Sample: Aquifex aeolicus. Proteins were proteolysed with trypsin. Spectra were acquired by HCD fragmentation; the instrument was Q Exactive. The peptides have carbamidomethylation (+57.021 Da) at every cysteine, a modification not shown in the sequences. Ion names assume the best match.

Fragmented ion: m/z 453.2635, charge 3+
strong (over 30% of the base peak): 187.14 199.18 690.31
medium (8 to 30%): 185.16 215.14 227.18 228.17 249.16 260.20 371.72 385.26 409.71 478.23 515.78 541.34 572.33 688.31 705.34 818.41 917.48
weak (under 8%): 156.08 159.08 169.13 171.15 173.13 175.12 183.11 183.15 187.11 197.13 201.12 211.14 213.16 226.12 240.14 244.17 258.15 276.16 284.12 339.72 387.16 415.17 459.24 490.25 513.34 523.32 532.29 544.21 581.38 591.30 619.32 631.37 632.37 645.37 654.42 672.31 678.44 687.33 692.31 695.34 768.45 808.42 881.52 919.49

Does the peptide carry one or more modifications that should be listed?
No reportable modification.

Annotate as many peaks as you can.
m/z 276.16: y2+ +EK
m/z 478.23: y4+ +AM
m/z 690.31: y6+ +PD
m/z 818.41: y7+ +K
m/z 409.71: y7++
m/z 917.48: y8+ +V
m/z 459.24: y8++
m/z 515.78: y9++ +I
m/z 572.33: y10++ +I
m/z 215.14: b2+ +TL
m/z 258.15: y2-H2O+
m/z 672.31: y6-H2O+
m/z 197.13: b2-H2O+
m/z 187.14: a2+
m/z 185.16: int(IV-CO)
m/z 199.18: int(LI-CO)
m/z 213.16: int(IV)
m/z 227.18: int(LI)
m/z 228.17: int(VK)
m/z 284.12: int(PDA)
m/z 415.17: int(PDAM)
m/z 544.21: int(PDAME)

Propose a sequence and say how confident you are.
#1 TLIIVKPDAMEK: 99%
Probable second peptide in the scan: KILEGLNTDDLK (3+, m/z 453.59): y2+ 260.20, y4+ 490.25, b5+ 541.34, y5+ 591.30, b6+ 654.42, y6+ 705.34